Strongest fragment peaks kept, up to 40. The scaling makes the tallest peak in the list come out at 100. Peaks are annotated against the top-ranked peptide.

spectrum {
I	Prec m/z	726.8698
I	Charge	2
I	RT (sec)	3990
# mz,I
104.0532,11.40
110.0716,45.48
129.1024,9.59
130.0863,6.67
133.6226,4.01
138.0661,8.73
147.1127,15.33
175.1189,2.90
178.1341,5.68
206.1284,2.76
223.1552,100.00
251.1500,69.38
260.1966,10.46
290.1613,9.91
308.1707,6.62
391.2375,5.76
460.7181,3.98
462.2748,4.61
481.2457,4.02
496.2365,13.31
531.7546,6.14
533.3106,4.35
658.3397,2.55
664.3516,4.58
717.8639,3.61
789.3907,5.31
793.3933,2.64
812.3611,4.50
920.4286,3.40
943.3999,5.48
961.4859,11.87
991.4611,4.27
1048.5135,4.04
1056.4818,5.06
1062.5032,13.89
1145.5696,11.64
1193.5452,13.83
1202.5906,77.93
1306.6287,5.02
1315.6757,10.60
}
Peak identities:
y1 +K	147.1127
y2 +L	260.1966
y3 +M	391.2375
y4 +A	462.2748
y5 +A	533.3106
y6 +M	664.3516
y7 +E	793.3933
y9 +PA	961.4859
y9^2	481.2457
y10 +S	1048.5135
y11 +P	1145.5696
y12 +G	1202.5906
y13 +I	1315.6757
y13^2	658.3397
b2 +HI	251.1500
b3 +G	308.1707
b8	789.3907
b9 +M	920.4286
b9^2	460.7181
b10 +A	991.4611
b10^2	496.2365
b11 +A	1062.5032
b11^2	531.7546
b12 +M	1193.5452
b13 +L	1306.6287
y1-H2O	129.1024
y1-NH3	130.0863
b3-H2O	290.1613
a2	223.1552
parent-H2O^2	717.8639
Imm-M	104.0532
Imm-H	110.0716
First choice: HIGPSPAEMAAMLK, probability 0.99
Calculated mass: 1451.7265 Da
Precursor mass error: -1.0 ppm
Share of listed intensity explained: 93%
Backbone bonds with an ion: 12 of 13
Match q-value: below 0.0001
Protein match: Glycine dehydrogenase (decarboxylating) (gcvP, A1B4J2)
Position in protein: 19-32
Organism: Paracoccus denitrificans

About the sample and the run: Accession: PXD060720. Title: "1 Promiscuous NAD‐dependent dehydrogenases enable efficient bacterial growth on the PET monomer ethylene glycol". The sample comes from Paracoccus denitrificans SD1. Sample conditions: material: cells. The digestion used trypsin. Fragment spectra were generated by HCD and measured on Orbitrap Exploris 480.